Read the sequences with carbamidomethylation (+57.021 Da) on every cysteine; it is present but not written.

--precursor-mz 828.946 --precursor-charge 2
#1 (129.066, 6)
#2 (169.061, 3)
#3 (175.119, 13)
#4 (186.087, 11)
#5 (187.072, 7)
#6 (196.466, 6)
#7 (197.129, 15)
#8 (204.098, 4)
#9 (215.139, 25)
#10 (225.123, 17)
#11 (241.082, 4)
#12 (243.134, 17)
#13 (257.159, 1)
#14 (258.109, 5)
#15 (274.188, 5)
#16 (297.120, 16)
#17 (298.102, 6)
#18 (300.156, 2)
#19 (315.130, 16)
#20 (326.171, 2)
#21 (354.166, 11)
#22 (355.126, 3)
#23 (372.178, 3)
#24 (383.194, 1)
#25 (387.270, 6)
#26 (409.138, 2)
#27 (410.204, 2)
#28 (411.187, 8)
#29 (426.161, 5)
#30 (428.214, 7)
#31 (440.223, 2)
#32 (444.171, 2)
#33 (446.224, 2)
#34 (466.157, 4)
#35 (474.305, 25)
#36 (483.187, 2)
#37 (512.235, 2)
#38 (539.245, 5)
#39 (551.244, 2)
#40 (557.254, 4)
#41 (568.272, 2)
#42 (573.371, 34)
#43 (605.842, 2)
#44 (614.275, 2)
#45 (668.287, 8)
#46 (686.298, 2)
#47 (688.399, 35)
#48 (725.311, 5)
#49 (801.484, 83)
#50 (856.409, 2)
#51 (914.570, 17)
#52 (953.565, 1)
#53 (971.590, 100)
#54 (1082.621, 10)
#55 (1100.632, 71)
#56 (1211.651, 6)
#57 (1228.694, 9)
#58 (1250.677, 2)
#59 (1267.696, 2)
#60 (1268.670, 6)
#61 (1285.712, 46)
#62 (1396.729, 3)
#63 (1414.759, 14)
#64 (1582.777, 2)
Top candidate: ELEGQEGILDVSLVR
Match confidence: 99%
Other candidates: none close
Calculated monoisotopic mass: 1655.8730 Da
Intensity explained: 87%
Bond coverage: 13 of 14
From protein: D-3-phosphoglycerate dehydrogenase (SMACR_03452, A0A8S8ZXM4)
Position in protein: 637-651
Precursor neutral mass: 1655.877 Da
Labelled peaks:
- y(9), 971.590
- y(7), 801.484
- y(10), 1100.632
- y(12), 1285.712
- y(6), 688.399
- y(5), 573.371
- a(2), 215.139
- y(4), 474.305
- b(2)-H2O, 225.123
- b(2), 243.134
- y(8), 914.570
- internal-EGQ, 315.130
- internal-EGQ-H2O, 297.120
- y(13), 1414.759
- y(1), 175.119
- internal-GQ, 186.087
- b(3)-H2O, 354.166
- y(10)-H2O, 1082.621
- y(11), 1228.694
- b(4)-H2O, 411.187
- b(6)-H2O, 668.287
- internal-LEGQ, 428.214
- internal-EG, 187.072
- y(3), 387.270
- internal-QE, 258.109
- y(2), 274.188
- b(5)-H2O, 539.245
- b(7)-H2O, 725.311
- b(5), 557.254
- b(3), 372.178
- internal-EG-H2O, 169.061
- b(6), 686.298
- internal-EGQE, 444.171
- internal-LEG, 300.156
- y(11)-H2O²⁺, 605.842
- b(8), 856.409
- y(12)-H2O, 1267.696
- y(2)-NH3, 257.159

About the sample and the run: This sample is of Sordaria macrospora origin. Sample conditions: strain: R19027 (wild type); genotype: wild type; genome: PRJNA391581; material: mycelium; time: 7 days; medium: BMM liquid medium; method: trypsin digestion, pH 8. Digestion was done with trypsin.